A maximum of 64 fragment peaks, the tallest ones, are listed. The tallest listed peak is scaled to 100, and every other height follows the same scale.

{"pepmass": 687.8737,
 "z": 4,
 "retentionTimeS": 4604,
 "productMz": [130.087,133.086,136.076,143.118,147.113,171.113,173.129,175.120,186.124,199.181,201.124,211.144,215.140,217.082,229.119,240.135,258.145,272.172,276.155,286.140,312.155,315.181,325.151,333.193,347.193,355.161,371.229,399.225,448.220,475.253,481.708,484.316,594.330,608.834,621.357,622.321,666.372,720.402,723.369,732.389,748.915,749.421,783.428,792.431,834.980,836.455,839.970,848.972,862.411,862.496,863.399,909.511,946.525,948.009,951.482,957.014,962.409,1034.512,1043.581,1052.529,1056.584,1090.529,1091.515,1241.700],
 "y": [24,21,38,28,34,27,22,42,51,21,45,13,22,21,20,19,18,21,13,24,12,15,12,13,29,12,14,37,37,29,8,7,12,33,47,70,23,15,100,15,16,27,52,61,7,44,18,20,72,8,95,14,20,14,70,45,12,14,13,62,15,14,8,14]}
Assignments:
m/z 723.369: y6
m/z 622.321: y5
m/z 951.482: y8
m/z 1052.529: y9
m/z 792.431: b16(2+)
m/z 783.428: b16-H2O(2+)
m/z 186.124: b2
m/z 621.357: b12(2+)
m/z 957.014: b19(2+)
m/z 201.124: SL internal
m/z 836.455: y7
m/z 448.220: b4
m/z 147.113: y1
m/z 475.253: y4
m/z 347.193: y3
m/z 143.118: GL-CO internal
m/z 749.421: b15(2+) isotope
m/z 171.113: GL internal
m/z 286.140: DGL internal
m/z 130.087: y1-NH3
m/z 215.140: LT internal
m/z 173.129: SL-CO internal
m/z 217.082: TD internal
m/z 229.119: DL internal
m/z 848.972: b17(2+)
m/z 839.970: b17-H2O(2+)
m/z 258.145: y2-H2O
m/z 748.915: b15(2+)
m/z 720.402: b14(2+)
m/z 315.181: b3-H2O
m/z 1241.700: b12
m/z 948.009: b19-H2O(2+)
m/z 1034.512: y9-H2O
m/z 333.193: b3
m/z 276.155: y2
Call: GKFDGLAVRVPTPTGSLTDLTFQAEK - confident
Modified residues: none
Calculated mass: 2747.4494 Da
Error: +5.9 ppm
Order not fixed by the main ion series: G1-K2, G5-T12, P13-T14

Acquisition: Sample details: organism: Homo sapiens (ancient); material: dental calculus; extract: demineralized, SP3 protein extraction. Cleavage enzyme: trypsin. These spectra were measured on Q Exactive.